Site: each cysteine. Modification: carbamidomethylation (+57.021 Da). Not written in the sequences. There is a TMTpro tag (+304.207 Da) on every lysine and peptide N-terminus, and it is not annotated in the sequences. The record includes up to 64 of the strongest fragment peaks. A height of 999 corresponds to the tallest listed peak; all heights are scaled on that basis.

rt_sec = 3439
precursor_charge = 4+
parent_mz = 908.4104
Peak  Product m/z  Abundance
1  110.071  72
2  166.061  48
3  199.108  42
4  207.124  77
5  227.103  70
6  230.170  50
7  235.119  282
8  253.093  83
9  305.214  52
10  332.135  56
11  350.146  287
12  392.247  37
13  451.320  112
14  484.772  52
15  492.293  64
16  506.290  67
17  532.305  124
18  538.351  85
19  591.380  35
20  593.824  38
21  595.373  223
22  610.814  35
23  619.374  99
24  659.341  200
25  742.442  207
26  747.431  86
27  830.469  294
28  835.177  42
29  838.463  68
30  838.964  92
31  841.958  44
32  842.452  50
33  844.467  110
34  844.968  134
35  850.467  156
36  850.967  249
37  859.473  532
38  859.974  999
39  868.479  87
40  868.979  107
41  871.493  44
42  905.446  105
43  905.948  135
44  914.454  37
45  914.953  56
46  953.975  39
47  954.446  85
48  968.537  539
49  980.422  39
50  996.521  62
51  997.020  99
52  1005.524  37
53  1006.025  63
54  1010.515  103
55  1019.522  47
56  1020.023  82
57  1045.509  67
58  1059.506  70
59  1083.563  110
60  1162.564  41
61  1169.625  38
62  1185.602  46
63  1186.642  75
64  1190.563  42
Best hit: SGGLQT(+79.97)PECLS(+79.97)REGS(+79.97)PIPHDPEFGSK
Reliability: probable
Also possible: none
Molecular formula: C134[13C]14H237N36[15N]4O57P3S | Theoretical neutral mass: 3629.6161 Da | Precursor error: -1.0 ppm | Intensity explained: 34% | Species: Homo sapiens | Precursor neutral mass: 3629.612 Da | Order taken from the database: T6-I17, P21-E22
Peak assignments:
immonium H 110.07
whole tag 305.21
internal PHD 350.15
b1 392.25
y1 451.32
y6²⁺ 484.77
b3 506.29
y2 538.35
a4 591.38
y3 595.37
y8²⁺ 610.81
b4 619.37
y9²⁺ 659.34
y4 742.44
b5 747.43
b6-H3PO4 830.47
y6 968.54
y7 1083.56

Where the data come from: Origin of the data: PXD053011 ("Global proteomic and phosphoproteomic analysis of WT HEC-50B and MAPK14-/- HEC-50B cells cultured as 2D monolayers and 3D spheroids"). Sample: Homo sapiens. Experimental condition: strain: HEC-50B; material: cells; time: 12 days culture; extract: phosphopeptides (Fe-NTA enrichment); mixed conditions: wild type and MAPK14 knockout, 2D monolayer and 3D spheroid; fraction: 4. Digestion was done with trypsin. Instrument: Orbitrap Exploris 480, HCD.